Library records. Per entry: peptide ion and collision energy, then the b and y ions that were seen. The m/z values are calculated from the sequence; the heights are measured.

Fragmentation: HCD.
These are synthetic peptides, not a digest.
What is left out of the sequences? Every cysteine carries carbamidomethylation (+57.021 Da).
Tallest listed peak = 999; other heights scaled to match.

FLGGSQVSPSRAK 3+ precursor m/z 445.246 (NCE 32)
147.113 : 50 y1
218.150 : 20 y2
261.160 : 100 b2
279.672 : 80 y5++
318.181 : 20 b3
323.188 : 40 y6++
374.251 : 20 y3
375.203 : 10 b4
436.751 : 30 y8++
461.283 : 50 y4
462.235 : 20 b5
480.267 : 50 y9++
508.778 : 40 y10++
537.289 : 330 y11++
558.336 : 779 y5
590.293 : 50 b6
593.831 : 110 y12++
645.368 : 999 y6
689.362 : 10 b7
744.436 : 370 y7
872.495 : 40 y8
1073.570 : 10 y11

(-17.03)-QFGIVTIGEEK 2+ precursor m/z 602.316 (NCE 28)
147.113 : 110 y1
259.108 : 70 b2
276.155 : 80 y2
316.129 : 20 b3
429.213 : 330 b4
462.219 : 270 y4
528.282 : 50 b5
575.304 : 190 y5
629.329 : 50 b6
676.351 : 689 y6
775.420 : 999 y7
945.525 : 40 y9

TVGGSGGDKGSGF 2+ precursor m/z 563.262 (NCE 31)
166.086 : 50 y1
201.123 : 460 b2
223.108 : 50 y2
258.145 : 60 b3
315.166 : 10 b4
406.183 : 20 y9++
463.204 : 20 y11++
495.256 : 60 y5
512.738 : 40 y12++
610.283 : 20 y6
667.305 : 60 y7
724.326 : 140 y8
811.358 : 80 y9
868.380 : 90 y10
903.417 : 20 b11
925.401 : 999 y11

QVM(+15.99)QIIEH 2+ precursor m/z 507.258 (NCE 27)
156.077 : 999 y1
228.134 : 190 b2
285.119 : 549 y2
375.170 : 300 b3
393.694 : 450 y6++
398.203 : 919 y3
443.229 : 70 y7++
511.287 : 549 y4
616.312 : 80 b5
639.346 : 470 y5
786.381 : 739 y6
858.439 : 30 b7
885.450 : 70 y7

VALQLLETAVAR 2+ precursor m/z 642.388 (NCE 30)
171.113 : 290 b2
175.119 : 60 y1
246.156 : 100 y2
284.197 : 160 b3
345.224 : 80 y3
412.255 : 190 b4
416.262 : 120 y4
500.793 : 30 y9++
517.309 : 320 y5
525.340 : 120 b5
557.335 : 40 y10++
638.424 : 30 b6
646.352 : 629 y6
759.436 : 999 y7
872.520 : 909 y8
1000.579 : 370 y9
1113.663 : 130 y10
1184.700 : 50 y11